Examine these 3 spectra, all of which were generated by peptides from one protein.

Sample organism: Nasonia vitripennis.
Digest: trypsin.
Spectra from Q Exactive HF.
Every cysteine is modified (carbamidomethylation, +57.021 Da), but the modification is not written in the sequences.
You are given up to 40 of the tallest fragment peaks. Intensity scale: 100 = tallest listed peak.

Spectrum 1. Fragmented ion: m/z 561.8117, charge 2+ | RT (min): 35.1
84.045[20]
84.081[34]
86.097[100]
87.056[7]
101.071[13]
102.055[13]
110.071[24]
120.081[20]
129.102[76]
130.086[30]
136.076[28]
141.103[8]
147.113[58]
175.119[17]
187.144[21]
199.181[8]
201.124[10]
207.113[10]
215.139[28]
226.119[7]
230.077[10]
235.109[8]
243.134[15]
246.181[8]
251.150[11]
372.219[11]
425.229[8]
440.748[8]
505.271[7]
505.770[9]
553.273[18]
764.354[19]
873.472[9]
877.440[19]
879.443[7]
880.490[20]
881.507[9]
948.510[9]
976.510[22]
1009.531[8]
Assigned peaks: 147.113: y(1); 246.181: y(2); 880.490: y(7); 440.748: y(7)^2; 1009.531: y(8); 505.271: y(8)^2; 243.134: b(2); 764.354: b(6); 877.440: b(7); 976.510: b(8); 129.102: y(1)-18; 130.086: y(1)-17; 215.139: a(2); 948.510: a(8); 84.045: imm E-18; 84.081: imm K-17; 86.097: imm L/I; 102.055: imm E; 136.076: imm Y; 505.770: y(8)^2 13C
Candidates:
1) LESYRDIVK (99%)

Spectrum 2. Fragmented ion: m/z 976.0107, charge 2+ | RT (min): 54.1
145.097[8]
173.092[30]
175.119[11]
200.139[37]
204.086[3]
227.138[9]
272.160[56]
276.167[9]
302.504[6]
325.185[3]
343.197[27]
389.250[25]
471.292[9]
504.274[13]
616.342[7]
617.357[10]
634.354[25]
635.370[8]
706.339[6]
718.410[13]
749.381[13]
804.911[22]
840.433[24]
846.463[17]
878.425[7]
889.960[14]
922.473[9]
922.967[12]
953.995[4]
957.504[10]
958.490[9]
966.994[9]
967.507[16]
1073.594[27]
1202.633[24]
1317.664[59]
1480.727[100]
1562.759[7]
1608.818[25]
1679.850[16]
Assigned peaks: 175.119: y(1); 276.167: y(2); 389.250: y(3); 504.274: y(4); 617.357: y(5); 718.410: y(6); 846.463: y(7); 1073.594: y(9); 1202.633: y(10); 1317.664: y(11); 1480.727: y(12); 1608.818: y(13); 804.911: y(13)^2; 1679.850: y(14); 840.433: y(14)^2; 889.960: y(15)^2; 173.092: b(2); 272.160: b(3); 343.197: b(4); 471.292: b(5); 634.354: b(6); 749.381: b(7); 878.425: b(8); 1562.759: b(14); 957.504: y(8)-17; 325.185: b(4)-18; 616.342: b(6)-18; 145.097: a(2); 966.994: precursor-18^2; 200.139: internal AK
Candidates:
1) TAVAKYDEVQQTLDITR (99%)

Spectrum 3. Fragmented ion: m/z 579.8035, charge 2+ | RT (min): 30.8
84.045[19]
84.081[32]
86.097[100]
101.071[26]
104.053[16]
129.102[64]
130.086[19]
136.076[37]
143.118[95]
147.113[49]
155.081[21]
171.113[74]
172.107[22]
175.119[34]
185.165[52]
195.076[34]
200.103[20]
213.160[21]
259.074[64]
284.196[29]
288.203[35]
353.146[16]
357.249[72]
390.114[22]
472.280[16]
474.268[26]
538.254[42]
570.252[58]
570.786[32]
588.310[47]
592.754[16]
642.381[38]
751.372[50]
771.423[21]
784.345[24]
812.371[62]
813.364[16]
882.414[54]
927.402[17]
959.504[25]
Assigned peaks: 147.113: y(1); 357.249: y(3); 472.280: y(4); 642.381: y(6); 771.423: y(7); 959.504: y(9); 200.103: b(2); 129.102: y(1)-18; 130.086: y(1)-17; 570.252: b(6)-18; 784.345: b(8)-18; 101.071: a(1); 172.107: a(2); 84.045: imm E-18; 84.081: imm K-17; 86.097: imm L/I
Candidates:
1) QASTEAVDPIK (99%)
Likely also present: QM(ox)MYNGELR/2 at m/z 579.26, with 175.119: y(1); 288.203: y(2); 474.268: y(4); 588.310: y(5); 751.372: y(6); 882.414: y(7)

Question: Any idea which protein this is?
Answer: Caprin-1 dimerization domain-containing protein (A0A7M7Q8K7).

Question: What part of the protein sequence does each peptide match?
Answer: QASTEAVDPIK (11-21), LESYRDIVK (41-49), TAVAKYDEVQQTLDITR (60-76).

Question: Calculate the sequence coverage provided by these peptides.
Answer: The coverage comes to 37 of 668 residues, or 6%.